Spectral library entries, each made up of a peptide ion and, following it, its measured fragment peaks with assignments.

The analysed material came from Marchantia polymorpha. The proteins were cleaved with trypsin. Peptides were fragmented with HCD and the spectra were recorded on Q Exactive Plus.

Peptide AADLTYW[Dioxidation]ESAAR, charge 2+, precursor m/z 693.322
101.072 [15.07]
115.087 [17.04] "a2"
118.635 [7.61]
118.744 [8.93]
120.697 [8.58]
129.102 [29.00]
130.086 [14.28]
136.075 [26.16] "immonium Y"
143.081 [31.88] "b2"
147.112 [26.32]
157.133 [15.15]
169.133 [8.19]
173.092 [21.09]
175.118 [32.26] "y1"
185.128 [14.99]
199.072 [10.07]
201.086 [12.71]
201.123 [26.65]
202.779 [8.80]
209.093 [8.56]
234.145 [13.67]
245.077 [9.09]
246.156 [15.36] "y2"
258.109 [90.93] "b3"
266.730 [8.27]
266.837 [10.41]
287.446 [8.08]
303.213 [10.13]
330.167 [14.21] "DLT internal"
343.197 [13.78]
376.158 [10.91]
404.224 [29.47] "y4"
449.234 [15.43]
472.236 [11.43] "b5"
473.814 [10.59]
533.268 [49.20] "y5"
684.311 [15.55] "p-H2O 2+"
684.551 [13.61]
706.832 [21.79]
733.323 [22.18] "y6-H2O"
751.338 [62.51] "y6"
896.386 [16.98] "y7-H2O"
914.398 [100.00] "y7"
981.469 [11.23]
1015.449 [81.46] "y8"
1066.841 [12.62]
1189.904 [10.54]
1243.546 [21.45] "y10"
1273.820 [11.92]
Confidence in the match: 0.90

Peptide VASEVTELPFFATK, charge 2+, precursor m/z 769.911
101.071 [9.63]
102.055 [8.03] "immonium E"
120.081 [21.33] "immonium F"
129.102 [18.23] "y1-H2O"
130.086 [6.30] "y1-NH3"
136.076 [17.46]
141.065 [7.79]
142.110 [6.74]
143.118 [26.66] "a2"
147.112 [21.40] "y1"
159.091 [6.51]
159.112 [17.86]
169.133 [19.23]
171.112 [43.09] "b2"
173.128 [16.13] "VT-CO internal"
175.118 [10.54]
185.091 [7.34]
189.086 [7.66] "SE-CO internal"
197.128 [8.14]
199.070 [7.62] "SE-H2O internal"
201.123 [26.15] "VT internal"
211.143 [5.94] "LP internal"
217.081 [31.84] "SE internal"
229.117 [10.41] "EV internal"
229.154 [8.28]
231.097 [9.33] "TE internal"
240.133 [12.41] "b3-H2O"
242.149 [6.08]
248.159 [14.03] "y2"
258.145 [18.85] "b3"
270.108 [14.07] "ASE-H2O internal"
288.118 [12.49] "ASE internal"
298.139 [6.24] "SEV-H2O internal"
312.156 [16.60]
314.208 [7.42]
315.203 [6.20]
316.149 [14.77] "SEV internal"
319.197 [11.78] "y3"
359.191 [12.02] "a4"
369.176 [23.12] "b4-H2O"
371.192 [5.94]
383.190 [12.12]
387.187 [39.70] "b4"
441.237 [6.84] "TELP internal"
452.259 [6.62]
458.258 [7.62]
466.267 [18.53] "y4"
564.271 [6.16]
670.335 [10.78]
710.270 [6.90]
710.385 [88.09] "y6"
746.889 [7.97]
773.446 [7.81]
811.412 [6.32] "b8-H2O"
820.409 [10.42]
823.467 [36.87] "y7"
952.512 [29.66] "y8"
962.964 [6.37]
963.478 [6.45]
1012.523 [6.29]
1053.560 [100.00] "y9"
1152.634 [30.30] "y10"
1281.675 [7.33] "y11"
1368.720 [15.65]
Confidence in the match: 0.99